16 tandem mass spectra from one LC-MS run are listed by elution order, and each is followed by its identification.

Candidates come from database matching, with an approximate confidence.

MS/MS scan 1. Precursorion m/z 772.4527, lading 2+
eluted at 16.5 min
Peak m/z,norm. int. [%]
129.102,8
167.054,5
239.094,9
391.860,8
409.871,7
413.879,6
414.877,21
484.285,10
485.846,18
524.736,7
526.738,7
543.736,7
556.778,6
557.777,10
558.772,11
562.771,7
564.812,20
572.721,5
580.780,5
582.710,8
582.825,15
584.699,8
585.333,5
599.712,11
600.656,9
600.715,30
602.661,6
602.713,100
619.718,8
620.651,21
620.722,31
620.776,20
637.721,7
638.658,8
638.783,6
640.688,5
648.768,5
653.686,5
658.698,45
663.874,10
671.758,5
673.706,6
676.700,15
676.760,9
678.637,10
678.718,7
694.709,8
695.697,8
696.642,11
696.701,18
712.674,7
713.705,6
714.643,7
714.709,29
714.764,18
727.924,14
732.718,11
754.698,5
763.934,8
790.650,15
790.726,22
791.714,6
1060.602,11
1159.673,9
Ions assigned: 1060.60 y10; 1159.67 y11 +V; 484.29 b6; 585.33 b7 +T; 663.87 b14(2+); 727.92 b15(2+) +K; 763.93 parent-NH3(2+)
Leading candidate: AGAGKVTKSAQKAQKA
Conf.: fairly high
PTMs: none | Calculated monoisotopic mass: 1542.8842 Da | Neutral mass: 1542.891 Da

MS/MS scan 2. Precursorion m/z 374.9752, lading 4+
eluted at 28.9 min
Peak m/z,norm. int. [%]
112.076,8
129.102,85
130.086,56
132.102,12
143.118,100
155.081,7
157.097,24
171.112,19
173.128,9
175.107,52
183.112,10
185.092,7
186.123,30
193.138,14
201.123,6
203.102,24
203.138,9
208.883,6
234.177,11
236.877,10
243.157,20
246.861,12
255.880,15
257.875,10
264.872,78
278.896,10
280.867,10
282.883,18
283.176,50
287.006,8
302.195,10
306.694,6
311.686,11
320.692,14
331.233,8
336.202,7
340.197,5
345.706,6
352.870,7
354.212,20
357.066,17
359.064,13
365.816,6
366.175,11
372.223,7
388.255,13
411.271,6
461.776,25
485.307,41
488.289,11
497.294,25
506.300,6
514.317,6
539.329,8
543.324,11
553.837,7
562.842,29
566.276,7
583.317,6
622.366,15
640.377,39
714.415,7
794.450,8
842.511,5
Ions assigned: 132.10 y1 +L; 203.14 y2 +A; 331.23 y3 +K; 388.26 y4 +G; 485.31 y5 +P; 243.16 y5(2+); 714.42 y8 +GAT; 842.51 y9 +K; 514.32 y11(2+) +GK; 562.84 y12(2+) +P; 171.11 b2 +AV; 553.84 y12-H2O(2+); 143.12 a2; 283.18 int. PGK; 354.21 int. PGKA; 411.27 int. PGKK; 539.33 int. PGKKGA
Leading candidate: AVTTPGKKGATPGKAL
Conf.: high
PTMs: none | Calculated monoisotopic mass: 1495.8722 Da | Protein: Nucleolin (NCL, P19338) | Location: 103-118 | Neutral mass: 1495.872 Da

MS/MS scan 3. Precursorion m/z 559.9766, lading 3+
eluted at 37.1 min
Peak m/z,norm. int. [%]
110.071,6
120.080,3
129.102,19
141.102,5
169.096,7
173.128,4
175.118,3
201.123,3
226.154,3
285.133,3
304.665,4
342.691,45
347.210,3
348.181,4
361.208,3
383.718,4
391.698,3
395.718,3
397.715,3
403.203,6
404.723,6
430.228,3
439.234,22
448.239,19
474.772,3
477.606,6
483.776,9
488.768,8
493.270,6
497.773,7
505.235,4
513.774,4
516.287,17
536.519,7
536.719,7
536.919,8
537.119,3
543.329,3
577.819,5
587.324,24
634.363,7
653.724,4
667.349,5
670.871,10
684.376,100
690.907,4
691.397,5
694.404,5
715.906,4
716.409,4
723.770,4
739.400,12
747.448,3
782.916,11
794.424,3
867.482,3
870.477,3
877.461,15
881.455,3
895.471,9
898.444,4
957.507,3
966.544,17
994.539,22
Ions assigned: 175.12 y1 +R; 403.20 y3 +NN; 516.29 y4 +I; 587.32 y5 +A; 684.38 y6 +P; 342.69 y6(2+); 870.48 y8 +SV; 957.51 y9 +S; 670.87 y12(2+) +NRI; 739.40 y13(2+) +H; 493.27 y13(3+); 782.92 y14(2+) +S; 201.12 b2 +LS; 304.67 b5(2+) +HNR; 361.21 b6(2+) +I; 404.72 b7(2+) +S; 895.47 b8 +S; 448.24 b8(2+); 994.54 b9 +V; 497.77 b9(2+); 667.35 y6-NH3; 395.72 b7-H2O(2+); 877.46 b8-H2O; 439.23 b8-H2O(2+); 488.77 b9-H2O(2+); 173.13 a2; 867.48 a8; 966.54 a9; 141.10 int. PA-CO; 169.10 int. PA; 110.07 Imm-H
Leading candidate: LSHNRISSVPAINNR
Conf.: high
PTMs: none | Calculated monoisotopic mass: 1676.9070 Da | Protein: Prolargin (PRELP, P51888) | Location: 298-312 | Neutral mass: 1676.908 Da

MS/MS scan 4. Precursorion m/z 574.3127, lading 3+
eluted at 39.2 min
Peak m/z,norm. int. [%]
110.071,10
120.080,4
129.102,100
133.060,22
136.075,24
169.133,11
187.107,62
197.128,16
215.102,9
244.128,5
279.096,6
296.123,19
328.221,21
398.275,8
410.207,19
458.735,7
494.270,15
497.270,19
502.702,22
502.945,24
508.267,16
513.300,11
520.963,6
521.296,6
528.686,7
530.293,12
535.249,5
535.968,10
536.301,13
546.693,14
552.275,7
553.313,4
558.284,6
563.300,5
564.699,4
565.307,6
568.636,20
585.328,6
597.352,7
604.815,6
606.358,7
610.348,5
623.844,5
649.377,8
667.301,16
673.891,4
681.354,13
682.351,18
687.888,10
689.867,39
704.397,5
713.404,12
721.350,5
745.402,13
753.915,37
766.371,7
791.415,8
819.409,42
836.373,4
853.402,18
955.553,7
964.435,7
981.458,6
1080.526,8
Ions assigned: 133.06 y1 +N; 296.12 y2 +Y; 552.28 y4 +KQ; 667.30 y5 +D; 766.37 y6 +V; 853.40 y7 +S; 981.46 y8 +Q; 1080.53 y9 +V; 604.82 y10(2+) +K; 689.87 y12(2+) +GI; 753.92 y13(2+) +K; 502.95 y13(3+); 535.97 y14(3+) +V; 215.10 b2 +DV; 513.30 b5 +KGI; 955.55 b9; 585.33 b11(2+) +VD; 649.38 b12(2+) +K; 713.40 b13(2+) +Q; 279.10 y2-NH3; 535.25 y4-NH3; 836.37 y7-NH3; 964.44 y8-NH3; 681.35 y12-NH3(2+); 745.40 y13-NH3(2+); 704.40 b13-H2O(2+); 187.11 a2; 568.64 parent-NH3(3+); 244.13 int. DK; 398.28 int. VKGI; 136.08 Imm-Y; 536.30 y14(3+) isotope
Leading candidate: DVKGIKVQSVDKQYN
Conf.: high
PTMs: none | Calculated monoisotopic mass: 1719.9155 Da | Protein: Laminin subunit alpha-4 (LAMA4, Q16363) | Location: 1294-1308 | Neutral mass: 1719.916 Da

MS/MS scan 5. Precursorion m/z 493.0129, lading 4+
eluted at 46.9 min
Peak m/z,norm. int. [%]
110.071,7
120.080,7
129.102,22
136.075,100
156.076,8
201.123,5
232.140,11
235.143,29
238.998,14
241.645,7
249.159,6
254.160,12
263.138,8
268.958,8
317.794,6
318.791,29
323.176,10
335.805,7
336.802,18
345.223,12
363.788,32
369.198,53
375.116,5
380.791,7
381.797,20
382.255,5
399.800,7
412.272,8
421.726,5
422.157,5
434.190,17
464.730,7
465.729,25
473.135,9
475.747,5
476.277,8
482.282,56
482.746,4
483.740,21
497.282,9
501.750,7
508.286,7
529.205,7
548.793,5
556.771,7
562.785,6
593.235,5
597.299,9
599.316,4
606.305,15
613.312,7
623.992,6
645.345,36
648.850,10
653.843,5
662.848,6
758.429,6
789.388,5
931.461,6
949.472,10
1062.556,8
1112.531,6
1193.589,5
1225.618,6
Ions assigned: 156.08 y1 +H; 369.20 y3 +GR; 482.28 y4 +I; 241.65 y4(2+); 645.35 y5 +Y; 323.18 y5(2+); 758.43 y6 +L; 623.99 y15(3+); 263.14 b2 +VY; 562.79 b9(2+); 606.31 b10(2+) +S; 662.85 b11(2+) +L; 1193.59 b10-H2O; 597.30 b10-H2O(2+); 653.84 b11-H2O(2+); 235.14 a2; 201.12 int. SL; 110.07 Imm-H; 136.08 Imm-Y
Leading candidate: VYKERVGEYSLYIGRH
Conf.: high
PTMs: none | Calculated monoisotopic mass: 1968.0217 Da | Protein: Serum amyloid P-component (APCS, P02743) | Location: 82-97 | Neutral mass: 1968.022 Da

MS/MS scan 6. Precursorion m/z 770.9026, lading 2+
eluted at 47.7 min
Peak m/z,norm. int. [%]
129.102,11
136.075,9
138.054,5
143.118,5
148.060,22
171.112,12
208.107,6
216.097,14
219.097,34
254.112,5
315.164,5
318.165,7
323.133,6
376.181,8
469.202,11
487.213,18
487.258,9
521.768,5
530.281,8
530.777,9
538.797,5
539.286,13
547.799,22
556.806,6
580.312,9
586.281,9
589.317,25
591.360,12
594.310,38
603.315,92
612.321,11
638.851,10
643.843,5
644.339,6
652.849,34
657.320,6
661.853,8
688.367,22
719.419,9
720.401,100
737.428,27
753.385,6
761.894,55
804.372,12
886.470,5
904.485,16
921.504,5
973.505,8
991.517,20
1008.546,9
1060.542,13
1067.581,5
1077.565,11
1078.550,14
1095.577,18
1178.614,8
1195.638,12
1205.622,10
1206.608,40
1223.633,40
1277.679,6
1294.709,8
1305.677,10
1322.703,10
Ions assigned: 148.06 y1 +E; 219.10 y2 +A; 318.17 y3 +V; 804.37 y8; 737.43 b6; 1008.55 b9 +PSS; 1095.58 b10 +S; 1223.63 b11 +Q; 612.32 b11(2+); 1322.70 b12 +V; 661.85 b12(2+); 208.11 b2-H2O; 591.36 b5-NH3; 719.42 b6-H2O; 720.40 b6-NH3; 904.49 b8-NH3; 991.52 b9-NH3; 1077.57 b10-H2O; 1078.55 b10-NH3; 539.29 b10-H2O(2+); 1205.62 b11-H2O; 1206.61 b11-NH3; 603.32 b11-H2O(2+); 1305.68 b12-NH3; 652.85 b12-H2O(2+); 688.37 b13-H2O(2+); 1067.58 a10; 1195.64 a11; 1294.71 a12; 761.89 parent-H2O(2+); 143.12 int. VA-CO; 171.11 int. VA; 216.10 int. SQ; 315.16 int. SQV; 487.21 int. PSSSQ; 586.28 int. PSSSQV
Leading candidate: QPIRIEPSSSQVAE
Conf.: high
PTMs: none | Calculated monoisotopic mass: 1539.7893 Da | Protein: Basement membrane-specific heparan sulfate proteoglycan core protein (HSPG2, P98160) | Location: 2341-2354 | Neutral mass: 1539.791 Da

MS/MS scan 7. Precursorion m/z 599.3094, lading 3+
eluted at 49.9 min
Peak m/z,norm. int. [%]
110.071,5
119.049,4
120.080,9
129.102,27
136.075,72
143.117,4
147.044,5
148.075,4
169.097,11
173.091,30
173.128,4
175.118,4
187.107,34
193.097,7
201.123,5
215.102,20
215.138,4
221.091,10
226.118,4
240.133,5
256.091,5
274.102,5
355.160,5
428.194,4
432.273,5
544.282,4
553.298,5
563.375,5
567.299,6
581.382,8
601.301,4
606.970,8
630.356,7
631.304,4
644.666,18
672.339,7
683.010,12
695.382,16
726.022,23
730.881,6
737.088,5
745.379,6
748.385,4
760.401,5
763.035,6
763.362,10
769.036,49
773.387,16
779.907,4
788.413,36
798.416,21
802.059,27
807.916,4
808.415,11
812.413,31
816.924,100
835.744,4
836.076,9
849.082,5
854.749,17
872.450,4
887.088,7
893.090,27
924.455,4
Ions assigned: 173.09 y2 +PG; 544.28 y5 +RSQ; 672.34 y6 +Q; 773.39 y7 +T; 872.45 y8 +V; 695.38 y12(2+); 788.41 y14(2+) +GE; 816.92 y15(2+) +G; 221.09 b2 +YG; 924.46 b8; 748.39 b13(2+); 812.41 b14(2+) +Q; 779.91 y14-NH3(2+); 807.92 y15-H2O(2+); 808.42 y15-NH3(2+); 193.10 a2; 173.13 int. TV-CO; 201.12 int. TV; 226.12 int. QP; 120.08 Imm-F; 136.08 Imm-Y
Leading candidate: YGGELRFTVTQRSQPG
Conf.: high
PTMs: none | Calculated monoisotopic mass: 1794.9013 Da | Protein: Basement membrane-specific heparan sulfate proteoglycan core protein (HSPG2, P98160) | Location: 1005-1020 | Neutral mass: 1794.906 Da

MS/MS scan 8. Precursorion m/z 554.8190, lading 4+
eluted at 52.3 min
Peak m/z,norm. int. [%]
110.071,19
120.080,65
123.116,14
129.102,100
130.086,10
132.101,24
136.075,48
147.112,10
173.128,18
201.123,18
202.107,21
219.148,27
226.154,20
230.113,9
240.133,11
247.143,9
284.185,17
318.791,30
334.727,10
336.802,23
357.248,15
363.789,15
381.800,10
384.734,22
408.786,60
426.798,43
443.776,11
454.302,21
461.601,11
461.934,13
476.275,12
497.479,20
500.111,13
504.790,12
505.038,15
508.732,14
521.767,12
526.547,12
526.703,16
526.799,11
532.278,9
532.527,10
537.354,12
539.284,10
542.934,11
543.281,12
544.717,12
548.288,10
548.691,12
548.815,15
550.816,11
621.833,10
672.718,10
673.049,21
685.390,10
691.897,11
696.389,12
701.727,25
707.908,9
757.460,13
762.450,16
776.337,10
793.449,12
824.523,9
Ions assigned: 132.10 y1 +I; 357.25 y3 +PK; 762.45 y6 +NYK; 672.72 y16(3+); 504.79 y16(4+); 701.73 y17(3+) +S; 526.55 y17(4+); 201.12 b2 +LS; 621.83 b10(2+); 173.13 a2; 110.07 Imm-H; 136.08 Imm-Y; 505.04 y16(4+) isotope; 526.80 y17(4+) isotope; 673.05 y16(3+) isotope
Leading candidate: LSHLRQYEKSIVNYKPKI
Conf.: fairly high
PTMs: none | Calculated monoisotopic mass: 2215.2477 Da | Protein: Alpha-actinin-1 (ACTN1, P12814) | Location: 668-685 | Neutral mass: 2215.247 Da

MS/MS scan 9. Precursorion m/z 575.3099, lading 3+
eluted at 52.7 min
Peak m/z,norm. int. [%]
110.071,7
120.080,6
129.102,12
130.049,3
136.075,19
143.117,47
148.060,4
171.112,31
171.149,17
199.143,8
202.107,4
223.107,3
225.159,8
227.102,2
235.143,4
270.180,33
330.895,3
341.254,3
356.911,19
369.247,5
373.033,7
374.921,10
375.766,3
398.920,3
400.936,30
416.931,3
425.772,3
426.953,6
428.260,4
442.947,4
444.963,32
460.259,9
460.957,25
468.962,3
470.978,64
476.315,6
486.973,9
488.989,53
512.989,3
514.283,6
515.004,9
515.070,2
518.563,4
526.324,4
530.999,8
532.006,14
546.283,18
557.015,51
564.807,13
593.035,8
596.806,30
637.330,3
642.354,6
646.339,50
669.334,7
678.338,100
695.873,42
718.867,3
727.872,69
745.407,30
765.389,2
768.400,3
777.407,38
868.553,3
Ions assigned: 460.26 y8(2+); 546.28 y10(2+) +GD; 596.81 y11(2+) +T; 678.34 y12(2+) +Y; 727.87 y13(2+) +V; 777.41 y14(2+) +V; 171.11 b2 +GI; 270.18 b3 +V; 369.25 b4 +V; 745.41 y7-H2O; 428.26 y8-CH4SO(2+); 514.28 y10-CH4SO(2+); 564.81 y11-CH4SO(2+); 646.34 y12-CH4SO(2+); 669.33 y12-H2O(2+); 695.87 y13-CH4SO(2+); 718.87 y13-H2O(2+); 768.40 y14-H2O(2+); 143.12 a2; 341.25 a4; 171.15 int. VV-CO; 199.14 int. VV; 136.08 Imm-Y
Leading candidate: GIVVYTGDRTVM[Oxidation]GRIA
Conf.: fairly high
PTMs: oxidation on M12 | Calculated monoisotopic mass: 1722.9087 Da | Protein: Sodium/potassium-transporting ATPase subunit alpha-1 (ATP1A1, P05023) | Location: 256-271 | Neutral mass: 1722.908 Da

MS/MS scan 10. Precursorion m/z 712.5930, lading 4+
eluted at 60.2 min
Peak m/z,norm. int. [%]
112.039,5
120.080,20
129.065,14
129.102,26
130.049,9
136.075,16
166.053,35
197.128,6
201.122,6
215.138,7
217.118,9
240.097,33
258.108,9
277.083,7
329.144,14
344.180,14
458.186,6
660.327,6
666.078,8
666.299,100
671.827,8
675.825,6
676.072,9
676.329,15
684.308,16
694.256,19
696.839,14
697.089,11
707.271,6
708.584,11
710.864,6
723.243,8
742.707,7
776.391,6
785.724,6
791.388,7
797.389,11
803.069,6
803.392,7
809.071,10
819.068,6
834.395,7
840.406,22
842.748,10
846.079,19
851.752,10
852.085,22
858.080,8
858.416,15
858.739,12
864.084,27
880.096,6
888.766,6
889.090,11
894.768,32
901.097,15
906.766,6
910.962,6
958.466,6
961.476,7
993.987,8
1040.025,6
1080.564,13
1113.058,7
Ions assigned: 166.05 y1 +M[Oxidation]; 723.24 y6; 797.39 y20(3+); 840.41 y21(3+) +E; 864.08 y22(3+) +A; 906.77 y23(3+) +Q; 130.05 b1 +[Acetyl]-S; 258.11 b2 +Q; 329.14 b3 +A; 458.19 b4 +E; 851.75 b22(3+); 894.77 b23(3+) +E; 277.08 y2-H2O; 240.10 b2-H2O; 120.08 Imm-F; 852.09 b22(3+) isotope
Leading candidate: [Acetyl]-SQAEFEKAAEEVRHLKTKPSDEEM[Oxidation]
Conf.: fairly high
PTMs: acetylation on the N-terminus and oxidation on M24 | Calculated monoisotopic mass: 2846.3393 Da | Protein: Acyl-CoA-binding protein (DBI, P07108) | Location: 2-25 | Neutral mass: 2846.343 Da

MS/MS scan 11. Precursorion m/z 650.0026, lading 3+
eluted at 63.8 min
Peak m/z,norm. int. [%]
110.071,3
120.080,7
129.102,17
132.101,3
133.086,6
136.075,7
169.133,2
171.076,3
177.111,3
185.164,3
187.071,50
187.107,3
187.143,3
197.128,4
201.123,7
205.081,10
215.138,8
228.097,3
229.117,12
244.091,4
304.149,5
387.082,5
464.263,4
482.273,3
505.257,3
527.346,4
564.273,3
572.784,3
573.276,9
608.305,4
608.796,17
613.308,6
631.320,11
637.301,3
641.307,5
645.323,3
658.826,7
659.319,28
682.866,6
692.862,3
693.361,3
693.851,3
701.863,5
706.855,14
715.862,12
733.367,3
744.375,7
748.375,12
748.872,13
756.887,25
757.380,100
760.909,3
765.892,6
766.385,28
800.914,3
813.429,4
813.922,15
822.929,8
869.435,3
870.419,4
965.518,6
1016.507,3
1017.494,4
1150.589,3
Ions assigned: 132.10 y1 +L; 965.52 y8; 1150.59 y10 +GQ; 682.87 y12(2+) +TL; 760.91 y14(2+) +GV; 171.08 b2 +[Acetyl]-AG; 228.10 b3 +G; 229.12 y2-H2O; 110.07 Imm-H
Leading candidate: [Acetyl]-AGGEAGVTLGQPHLSRQDL
Conf.: fairly high
PTMs: acetylation on the N-terminus | Calculated monoisotopic mass: 1946.9810 Da | Neutral mass: 1946.986 Da

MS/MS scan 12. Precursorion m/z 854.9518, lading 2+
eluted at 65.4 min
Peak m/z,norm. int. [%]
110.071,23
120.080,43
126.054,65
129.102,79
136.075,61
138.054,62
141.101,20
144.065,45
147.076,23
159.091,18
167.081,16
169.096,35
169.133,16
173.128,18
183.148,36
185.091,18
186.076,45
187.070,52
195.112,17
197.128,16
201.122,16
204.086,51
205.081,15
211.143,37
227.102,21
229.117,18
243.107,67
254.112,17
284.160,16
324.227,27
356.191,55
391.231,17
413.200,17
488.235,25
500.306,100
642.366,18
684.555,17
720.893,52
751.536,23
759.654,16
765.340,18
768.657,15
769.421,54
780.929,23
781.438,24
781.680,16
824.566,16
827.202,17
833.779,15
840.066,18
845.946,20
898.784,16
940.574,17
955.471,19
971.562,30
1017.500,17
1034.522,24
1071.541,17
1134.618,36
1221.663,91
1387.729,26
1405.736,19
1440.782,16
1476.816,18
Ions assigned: 205.08 y2 +EG; 488.24 y5 +PSV; 169.10 b2 +AP; 971.56 b9; 1134.62 b10 +Y; 1221.66 b11 +S; 1405.74 b13 +PS; 187.07 y2-H2O; 1387.73 b13-H2O; 141.10 a2; 845.95 parent-H2O(2+); 284.16 int. PSV; 413.20 int. PSVE; 136.08 Imm-Y
Leading candidate: APITGYRIVYSPSVEG
Conf.: fairly high
PTMs: none | Calculated monoisotopic mass: 1707.8832 Da | Protein: Fibronectin (FN1, P02751) | Location: 836-851 | Neutral mass: 1707.889 Da

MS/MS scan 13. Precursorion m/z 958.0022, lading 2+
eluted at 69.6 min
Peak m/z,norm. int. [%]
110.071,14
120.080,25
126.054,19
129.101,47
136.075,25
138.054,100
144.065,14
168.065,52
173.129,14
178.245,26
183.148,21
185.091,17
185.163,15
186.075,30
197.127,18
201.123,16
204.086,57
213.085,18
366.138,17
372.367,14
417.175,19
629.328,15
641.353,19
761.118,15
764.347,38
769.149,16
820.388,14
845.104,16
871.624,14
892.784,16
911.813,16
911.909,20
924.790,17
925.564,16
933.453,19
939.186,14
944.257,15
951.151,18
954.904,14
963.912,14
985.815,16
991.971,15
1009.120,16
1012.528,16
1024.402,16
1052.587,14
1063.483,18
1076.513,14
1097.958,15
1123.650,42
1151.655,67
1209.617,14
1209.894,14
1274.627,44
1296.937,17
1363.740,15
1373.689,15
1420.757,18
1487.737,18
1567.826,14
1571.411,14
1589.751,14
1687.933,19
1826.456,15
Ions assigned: 764.35 y7; 1274.63 y12; 1373.69 y13 +V; 1487.74 y14 +N; 641.35 b6; 1052.59 b10; 1151.66 b11 +V; 1363.74 b13 +PD; 1420.76 b14 +G; 1567.83 b15 +F; 185.16 a2; 417.18 int. PDGF; 120.08 Imm-F
Leading candidate: IVNTNVPRASVPDGFLSE
Conf.: fairly high
PTMs: none | Calculated monoisotopic mass: 1913.9847 Da | Protein: Macrophage migration inhibitory factor (MIF, P14174) | Location: 5-22 | Neutral mass: 1913.990 Da

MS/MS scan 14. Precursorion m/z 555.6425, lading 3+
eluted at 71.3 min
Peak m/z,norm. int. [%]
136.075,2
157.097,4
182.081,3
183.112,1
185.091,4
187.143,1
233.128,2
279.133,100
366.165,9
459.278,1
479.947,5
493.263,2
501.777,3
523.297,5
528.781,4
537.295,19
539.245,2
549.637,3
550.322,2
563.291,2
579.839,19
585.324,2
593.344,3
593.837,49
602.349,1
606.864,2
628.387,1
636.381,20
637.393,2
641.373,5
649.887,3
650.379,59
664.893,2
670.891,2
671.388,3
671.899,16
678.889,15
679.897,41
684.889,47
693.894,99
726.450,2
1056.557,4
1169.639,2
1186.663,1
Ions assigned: 182.08 y1 +Y; 279.13 y2 +P; 366.17 y3 +S; 501.78 b9(2+); 537.30 b10(2+) +A; 1186.66 b11 +L; 593.84 b11(2+); 650.38 b12(2+) +L; 693.89 b13(2+) +S; 493.26 b9-NH3(2+); 1056.56 b10-NH3; 528.78 b10-NH3(2+); 1169.64 b11-NH3; 585.32 b11-NH3(2+); 641.37 b12-H2O(2+); 684.89 b13-H2O(2+); 549.64 parent-H2O(3+); 157.10 int. SP-CO; 185.09 int. SP; 136.08 Imm-Y
Leading candidate: SGPRRYTIAALLSPY
Conf.: fairly high
PTMs: none | Calculated monoisotopic mass: 1663.9046 Da | Protein: Transthyretin (TTR, P02766) | Location: 120-134 | Neutral mass: 1663.906 Da

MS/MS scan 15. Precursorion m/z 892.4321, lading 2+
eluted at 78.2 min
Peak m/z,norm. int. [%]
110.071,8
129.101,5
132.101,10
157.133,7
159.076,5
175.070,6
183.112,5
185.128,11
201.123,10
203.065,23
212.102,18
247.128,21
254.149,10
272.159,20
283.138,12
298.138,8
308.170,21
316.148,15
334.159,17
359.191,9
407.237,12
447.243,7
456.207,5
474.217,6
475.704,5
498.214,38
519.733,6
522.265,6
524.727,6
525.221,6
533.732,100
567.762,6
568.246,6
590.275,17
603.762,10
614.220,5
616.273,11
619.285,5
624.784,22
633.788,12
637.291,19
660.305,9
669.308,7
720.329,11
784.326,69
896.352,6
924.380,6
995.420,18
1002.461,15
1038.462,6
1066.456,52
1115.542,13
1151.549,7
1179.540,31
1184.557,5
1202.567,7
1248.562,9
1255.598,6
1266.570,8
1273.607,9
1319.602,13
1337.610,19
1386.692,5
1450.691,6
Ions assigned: 132.10 y1 +L; 247.13 y2 +D; 334.16 y3 +S; 447.24 y4 +L; 308.17 b3 +VAH; 407.24 b4 +V; 522.27 b5 +D; 637.29 b6 +D; 784.33 b7 +M[Oxidation]; 995.42 b9 +PN; 498.21 b9(2+); 1066.46 b10 +A; 533.73 b10(2+); 1179.54 b11 +L; 590.28 b11(2+); 1266.57 b12 +S; 633.79 b12(2+); 1337.61 b13 +A; 669.31 b13(2+); 1450.69 b14 +L; 316.15 y3-H2O; 619.29 b6-H2O; 720.33 b7-CH4SO; 1002.46 b10-CH4SO; 524.73 b10-H2O(2+); 525.22 b10-NH3(2+); 1115.54 b11-CH4SO; 1202.57 b12-CH4SO; 1248.56 b12-H2O; 624.78 b12-H2O(2+); 1273.61 b13-CH4SO; 1319.60 b13-H2O; 660.31 b13-H2O(2+); 1386.69 b14-CH4SO; 1038.46 a10; 1151.55 a11; 157.13 int. AL-CO; 159.08 int. SA; 175.07 int. SD-CO; 183.11 int. LS-H2O; 185.13 int. AL; 201.12 int. LS; 203.07 int. SD; 212.10 int. PN; 254.15 int. ALS-H2O; 272.16 int. ALS; 283.14 int. PNA; 359.19 int. SALS; 110.07 Imm-H
Leading candidate: VAHVDDM[Oxidation]PNALSALSDL
Conf.: high
PTMs: oxidation on M7 | Calculated monoisotopic mass: 1782.8458 Da | Protein: Hemoglobin subunit alpha (HBA1, P69905) | Location: 71-87 | Neutral mass: 1782.850 Da

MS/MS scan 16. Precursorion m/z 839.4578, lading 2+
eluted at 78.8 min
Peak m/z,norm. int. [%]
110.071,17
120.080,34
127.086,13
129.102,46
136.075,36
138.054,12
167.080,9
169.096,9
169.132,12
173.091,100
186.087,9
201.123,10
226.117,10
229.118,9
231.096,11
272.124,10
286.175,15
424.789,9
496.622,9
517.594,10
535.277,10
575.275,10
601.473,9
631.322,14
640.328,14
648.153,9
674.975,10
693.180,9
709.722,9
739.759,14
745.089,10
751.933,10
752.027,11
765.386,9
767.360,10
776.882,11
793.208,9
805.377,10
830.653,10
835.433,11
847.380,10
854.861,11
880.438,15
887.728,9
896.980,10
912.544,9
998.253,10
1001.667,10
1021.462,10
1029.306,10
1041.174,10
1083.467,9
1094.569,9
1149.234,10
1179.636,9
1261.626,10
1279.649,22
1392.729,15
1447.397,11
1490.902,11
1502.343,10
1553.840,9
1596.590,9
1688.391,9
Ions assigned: 173.09 y2 +PG; 286.18 y3 +I; 767.36 b7; 880.44 b8 +I; 1094.57 b10 +TL; 1279.65 b12 +QG; 640.33 b12(2+); 1392.73 b13 +L; 272.12 b3-H2O; 1261.63 b12-H2O; 631.32 b12-H2O(2+); 136.08 Imm-Y
Leading candidate: TSTYDKAITLQGLIPG
Conf.: fairly high
PTMs: none | Calculated monoisotopic mass: 1676.8985 Da | Protein: Receptor-type tyrosine-protein phosphatase eta (PTPRJ, Q12913) | Location: 584-599 | Neutral mass: 1676.901 Da

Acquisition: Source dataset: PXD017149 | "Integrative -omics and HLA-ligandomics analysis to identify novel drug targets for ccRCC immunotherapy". The material is from Homo sapiens. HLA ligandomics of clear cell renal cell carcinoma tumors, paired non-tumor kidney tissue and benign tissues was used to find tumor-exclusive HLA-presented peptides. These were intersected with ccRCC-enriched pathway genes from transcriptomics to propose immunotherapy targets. Sample details: material: tumor tissue; clinical group: clear cell renal cell carcinoma; extract: HLA class II peptides (Tü39 and L243 immunoprecipitation). Enzyme field: none; sample not digested. The instrument was LTQ Orbitrap, and the fragmentation method was HCD.